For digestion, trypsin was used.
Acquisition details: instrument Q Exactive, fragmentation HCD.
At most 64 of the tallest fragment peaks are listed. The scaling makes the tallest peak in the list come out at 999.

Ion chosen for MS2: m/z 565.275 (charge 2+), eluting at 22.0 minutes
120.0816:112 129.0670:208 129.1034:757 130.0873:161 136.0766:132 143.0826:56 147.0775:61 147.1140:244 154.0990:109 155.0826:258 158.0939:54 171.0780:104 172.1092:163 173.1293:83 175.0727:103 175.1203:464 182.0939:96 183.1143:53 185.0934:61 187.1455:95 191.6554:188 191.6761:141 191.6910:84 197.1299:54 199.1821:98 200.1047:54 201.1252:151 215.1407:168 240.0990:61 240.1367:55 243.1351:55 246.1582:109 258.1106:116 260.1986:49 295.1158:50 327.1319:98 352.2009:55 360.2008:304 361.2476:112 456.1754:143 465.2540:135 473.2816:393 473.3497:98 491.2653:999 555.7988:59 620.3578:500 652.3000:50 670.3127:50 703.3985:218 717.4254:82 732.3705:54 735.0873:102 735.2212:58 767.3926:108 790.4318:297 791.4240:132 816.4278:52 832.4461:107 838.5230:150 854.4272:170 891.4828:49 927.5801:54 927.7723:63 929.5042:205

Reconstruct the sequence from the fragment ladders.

The neutral mass is 1128.535 Da for the 2+ precursor at m/z 565.275.

Reading the y ions from the C-terminus, with water plus a proton (19.018) as the start:
y1 175.1203: +156.1025 = R
y2 246.1582: +71.0379 = A
y3 360.2008: +114.0426 = N
y4 473.2816: +113.0808 = L/I
y5 620.3578: +147.0762 = F
y6 767.3926: +147.0348 = M(+15.99)
y7 854.4272: +87.0346 = S
From the end of the y ladder to the whole peptide (MH+): 275.12 = maybe F + Q, or K + M(+15.99); order not shown

Result: <gap 275.12>SM[Oxidation]FLNAR, incomplete where a mass is shown. Leu and Ile weigh the same, so both are written L.

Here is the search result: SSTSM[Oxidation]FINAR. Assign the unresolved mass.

SST weighs 275.112, for the gap of 275.12.
The peptide's calculated mass is 1128.523 Da.

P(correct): 99%
Fragment matches:
120.0816,Imm-F
147.0775,a2
158.0939,y1-NH3
175.0727,b2
175.1203,y1
246.1582,y2
258.1106,b3-H2O
360.2008,y3
473.2816,y4
620.3578,y5
703.3985,y6-CH4SO
767.3926,y6
790.4318,y7-CH4SO
854.4272,y7